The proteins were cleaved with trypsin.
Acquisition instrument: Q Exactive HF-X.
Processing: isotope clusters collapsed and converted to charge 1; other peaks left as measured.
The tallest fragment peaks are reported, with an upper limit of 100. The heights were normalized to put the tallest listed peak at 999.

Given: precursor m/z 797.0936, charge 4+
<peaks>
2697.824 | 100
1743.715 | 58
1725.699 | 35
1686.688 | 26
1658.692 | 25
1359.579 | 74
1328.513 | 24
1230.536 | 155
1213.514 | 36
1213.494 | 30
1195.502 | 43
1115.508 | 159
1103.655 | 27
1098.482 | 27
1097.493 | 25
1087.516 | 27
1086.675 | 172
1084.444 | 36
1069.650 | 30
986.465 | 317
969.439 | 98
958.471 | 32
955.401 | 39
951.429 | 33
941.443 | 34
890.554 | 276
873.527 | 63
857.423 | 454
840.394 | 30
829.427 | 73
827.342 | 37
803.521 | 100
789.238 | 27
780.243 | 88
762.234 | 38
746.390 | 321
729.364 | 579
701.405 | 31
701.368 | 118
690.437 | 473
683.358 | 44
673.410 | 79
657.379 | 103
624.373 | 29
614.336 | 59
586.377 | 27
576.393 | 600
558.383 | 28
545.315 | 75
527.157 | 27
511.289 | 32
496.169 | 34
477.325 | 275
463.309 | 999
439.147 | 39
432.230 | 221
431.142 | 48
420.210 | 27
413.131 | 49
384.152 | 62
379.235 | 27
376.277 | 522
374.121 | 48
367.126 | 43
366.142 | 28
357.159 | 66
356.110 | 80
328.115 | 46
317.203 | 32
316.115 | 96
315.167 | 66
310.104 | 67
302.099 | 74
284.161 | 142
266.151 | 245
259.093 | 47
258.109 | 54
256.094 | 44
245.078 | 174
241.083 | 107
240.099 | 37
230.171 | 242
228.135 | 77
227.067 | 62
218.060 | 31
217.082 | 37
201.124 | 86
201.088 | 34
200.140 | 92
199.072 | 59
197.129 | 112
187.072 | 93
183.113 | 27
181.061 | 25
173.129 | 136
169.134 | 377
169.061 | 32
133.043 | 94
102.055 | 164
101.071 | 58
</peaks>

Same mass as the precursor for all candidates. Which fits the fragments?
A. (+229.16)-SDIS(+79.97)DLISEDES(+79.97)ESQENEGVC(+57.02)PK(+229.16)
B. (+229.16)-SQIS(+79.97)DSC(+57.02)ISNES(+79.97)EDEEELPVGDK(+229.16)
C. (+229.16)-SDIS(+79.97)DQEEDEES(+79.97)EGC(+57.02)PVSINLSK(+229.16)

It is C, (+229.16)-SDIS(+79.97)DQEEDEES(+79.97)EGC(+57.02)PVSINLSK(+229.16). The matched b and y ions number 5 for A, 2 for B and 15 for C.

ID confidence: 0.99
Matched peaks: 101.071 = Q immonium; 102.055 = E immonium; 133.043 = C(cam) immonium; 169.061 = int(EG-H2O); 169.134 = int(PV-CO); 173.129 = int(SI-CO); 183.113 = int(SI-H2O); 187.072 = int(EG); 197.129 = int(PV); 200.140 = int(IN-CO); 201.124 = int(SI); 217.082 = int(ED-CO); 218.060 = int(GC(+57.02)); 227.067 = int(ED-H2O); 228.135 = int(IN); 230.171 = cleaved tag; 240.099 = int(QE-H2O); 241.083 = int(EE-H2O); 245.078 = int(ED); 258.109 = int(QE); 259.093 = int(EE); 266.151 = int(PVS-H2O); 284.161 = int(PVS); 315.167 = int(SIN); 317.203 = b1; 356.110 = int(EED-H2O); 357.159 = int(C(+57.02)PV); 374.121 = int(EED); 376.277 = y1; 432.230 = b2; 463.309 = y2; 511.289 = int(PVSIN); 545.315 = b3; 558.383 = y3-H2O; 576.393 = y3; 614.336 = b4-H3PO4; 624.373 = int(PVSINL); 673.410 = y4-NH3; 690.437 = y4; 729.364 = b5-H3PO4; 803.521 = y5; 827.342 = b5; 857.423 = b6-H3PO4; 873.527 = y6-NH3; 890.554 = y6; 955.401 = b6; 986.465 = b7-H3PO4; 1069.650 = y8-NH3; 1084.444 = b7; 1086.675 = y8; 1115.508 = b8-H3PO4; 1213.494 = b8; 1230.536 = b9-H3PO4; 1328.513 = b9; 1359.579 = b10-H3PO4